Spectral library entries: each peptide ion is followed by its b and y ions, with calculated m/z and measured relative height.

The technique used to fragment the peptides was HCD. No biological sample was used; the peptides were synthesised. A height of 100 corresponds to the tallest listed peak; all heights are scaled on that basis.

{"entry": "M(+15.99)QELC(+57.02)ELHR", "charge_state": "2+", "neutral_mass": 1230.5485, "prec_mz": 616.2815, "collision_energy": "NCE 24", "mz": [175.12, 276.10, 312.18, 405.14, 414.21, 425.26, 478.73, 518.23, 554.30, 714.34, 807.30, 827.42, 956.46, 1057.44], "relInt": [52, 45, 41, 44, 6, 20, 8, 24, 23, 63, 8, 67, 100, 27], "label": ["y1", "b2", "y2", "b3", "y6(2+)", "y3", "y7(2+)", "b4", "y4", "y5", "b6", "y6", "y7", "b8"]}

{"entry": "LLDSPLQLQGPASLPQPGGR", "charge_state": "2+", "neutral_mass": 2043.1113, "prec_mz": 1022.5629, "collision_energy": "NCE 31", "mz": [175.12, 227.18, 342.20, 386.21, 514.27, 526.29, 611.33, 639.37, 724.41, 767.43, 808.45, 811.44, 880.51, 979.53, 1008.57, 1036.55, 1065.59, 1164.61, 1277.70, 1405.75, 1615.89], "relInt": [10, 6, 8, 67, 8, 8, 84, 8, 14, 16, 14, 16, 16, 41, 6, 100, 4, 59, 51, 20, 12], "label": ["y1", "b2", "b3", "y4", "y5", "b5", "y6", "b6", "y7", "b7", "y16(2+)", "y8", "b8", "y10", "b9", "y11", "b10", "y12", "y13", "y14", "y16"]}

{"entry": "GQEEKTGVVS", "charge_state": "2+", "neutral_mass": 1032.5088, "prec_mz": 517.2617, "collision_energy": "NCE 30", "mz": [106.05, 186.09, 205.12, 315.13, 365.67, 415.21, 444.17, 590.35, 673.32, 719.39, 730.34, 829.41, 848.44, 928.47], "relInt": [19, 48, 37, 6, 3, 4, 6, 8, 4, 14, 15, 100, 48, 10], "label": ["y1", "b2", "y2", "b3", "b7(2+)", "b8(2+)", "b4", "y6", "b6", "y7", "b7", "b8", "y8", "b9"]}

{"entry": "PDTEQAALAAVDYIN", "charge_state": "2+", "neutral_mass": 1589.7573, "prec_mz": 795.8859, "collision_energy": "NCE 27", "mz": [133.06, 213.09, 246.14, 314.13, 409.21, 443.18, 524.24, 571.24, 623.30, 642.27, 694.34, 713.31, 765.38, 826.39, 878.46, 897.43, 968.47, 1067.54, 1182.56, 1345.63], "relInt": [38, 7, 62, 9, 10, 12, 14, 27, 11, 34, 17, 53, 18, 68, 7, 72, 67, 19, 100, 30], "label": ["y1", "b2", "y2", "b3", "y3", "b4", "y4", "b5", "y5", "b6", "y6", "b7", "y7", "b8", "y8", "b9", "b10", "b11", "b12", "b13"]}

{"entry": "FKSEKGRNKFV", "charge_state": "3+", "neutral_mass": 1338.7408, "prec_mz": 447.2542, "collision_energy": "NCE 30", "mz": [118.09, 265.15, 276.17, 424.76, 474.26, 489.28, 532.80, 538.30, 596.84, 611.84, 720.42, 848.51], "relInt": [8, 7, 12, 14, 28, 4, 100, 13, 34, 7, 4, 4], "label": ["y1", "y2", "b2", "y7(2+)", "b8(2+)", "y8(2+)", "y9(2+)", "b9(2+)", "y10(2+)", "b10(2+)", "y6", "y7"]}

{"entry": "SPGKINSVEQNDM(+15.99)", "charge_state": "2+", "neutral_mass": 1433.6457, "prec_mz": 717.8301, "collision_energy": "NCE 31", "mz": [166.05, 185.09, 242.11, 281.08, 370.21, 392.22, 395.12, 456.74, 483.29, 520.77, 523.18, 577.79, 597.34, 625.79, 635.31, 652.22, 674.31, 684.37, 751.29, 783.44, 838.32, 912.48, 952.37, 1040.54, 1065.45, 1154.58, 1193.55, 1250.57, 1269.61], "relInt": [93, 17, 7, 100, 34, 1, 65, 7, 46, 8, 30, 6, 43, 2, 33, 25, 13, 22, 6, 73, 7, 47, 5, 29, 2, 21, 1, 8, 19], "label": ["y1", "b2", "b3", "y2", "b4", "b8(2+)", "y3", "b9(2+)", "b5", "b10(2+)", "y4", "b11(2+)", "b6", "y11(2+)", "b12(2+)", "y5", "y12(2+)", "b7", "y6", "b8", "y7", "b9", "y8", "b10", "y9", "b11", "y10", "y11", "b12"]}

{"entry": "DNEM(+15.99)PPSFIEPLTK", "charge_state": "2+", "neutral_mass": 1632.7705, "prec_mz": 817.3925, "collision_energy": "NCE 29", "mz": [147.11, 230.08, 248.16, 359.12, 458.30, 506.16, 516.29, 564.82, 587.34, 638.34, 700.42, 847.49, 934.52, 1031.58, 1128.63, 1176.49, 1275.67], "relInt": [3, 15, 6, 40, 21, 16, 5, 40, 6, 6, 4, 4, 4, 17, 100, 1, 3], "label": ["y1", "b2", "y2", "b3", "y4", "b4", "y9(2+)", "y10(2+)", "y5", "y11(2+)", "y6", "y7", "y8", "y9", "y10", "b10", "y11"]}

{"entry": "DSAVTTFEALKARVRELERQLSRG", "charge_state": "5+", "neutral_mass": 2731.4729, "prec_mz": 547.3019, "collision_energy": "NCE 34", "mz": [203.07, 274.10, 358.71, 373.17, 479.78, 604.36, 628.04, 671.06, 720.08, 753.76, 787.44, 820.47], "relInt": [58, 32, 11, 5, 5, 11, 32, 42, 79, 74, 100, 5], "label": ["b2", "b3", "y6(2+)", "b4", "y8(2+)", "y15(3+)", "y16(3+)", "y17(3+)", "y18(3+)", "y19(3+)", "y20(3+)", "y21(3+)"]}